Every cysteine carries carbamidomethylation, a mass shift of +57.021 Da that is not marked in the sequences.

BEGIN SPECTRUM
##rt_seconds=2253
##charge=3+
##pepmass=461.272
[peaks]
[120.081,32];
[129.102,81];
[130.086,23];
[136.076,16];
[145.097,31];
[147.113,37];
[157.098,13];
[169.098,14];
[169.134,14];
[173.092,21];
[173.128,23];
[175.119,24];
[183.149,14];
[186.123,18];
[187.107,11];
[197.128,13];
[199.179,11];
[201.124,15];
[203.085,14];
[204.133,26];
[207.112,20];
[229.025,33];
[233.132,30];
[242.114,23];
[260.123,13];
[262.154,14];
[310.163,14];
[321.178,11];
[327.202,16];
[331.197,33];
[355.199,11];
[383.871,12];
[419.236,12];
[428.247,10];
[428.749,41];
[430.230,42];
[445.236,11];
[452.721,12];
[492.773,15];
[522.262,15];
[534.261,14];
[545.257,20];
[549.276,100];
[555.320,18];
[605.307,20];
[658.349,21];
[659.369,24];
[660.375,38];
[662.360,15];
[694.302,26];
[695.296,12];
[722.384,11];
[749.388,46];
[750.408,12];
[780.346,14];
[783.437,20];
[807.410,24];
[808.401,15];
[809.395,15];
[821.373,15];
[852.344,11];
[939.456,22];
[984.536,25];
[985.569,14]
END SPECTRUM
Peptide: KGLVPTKLDPEGK, very high, 99%
Modifications: none
Formula: C62H108N16O19
Calculated mass: 1380.7977 Da
Intensity explained: 22%
Protein: Ankyrin repeat domain-containing protein 24 (ANKRD24, Q8TF21)
Residues: 71-83
Taxon: Homo sapiens
Annotated peaks:
129.10 y1-H2O
130.09 y1-NH3
147.11 y1
169.10 b2-NH3
186.12 b2
187.11 y2-NH3
204.13 y2
430.23 y4
492.77 y9^2
545.26 y5
984.54 y9

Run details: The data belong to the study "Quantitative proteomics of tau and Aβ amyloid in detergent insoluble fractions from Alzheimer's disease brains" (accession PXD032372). Source organism: Homo sapiens. Sample details: material: frontal cortex; clinical group: Alzheimer's disease. The digestion used trypsin. The instrument in this experiment was Orbitrap Eclipse; ions were fragmented by HCD.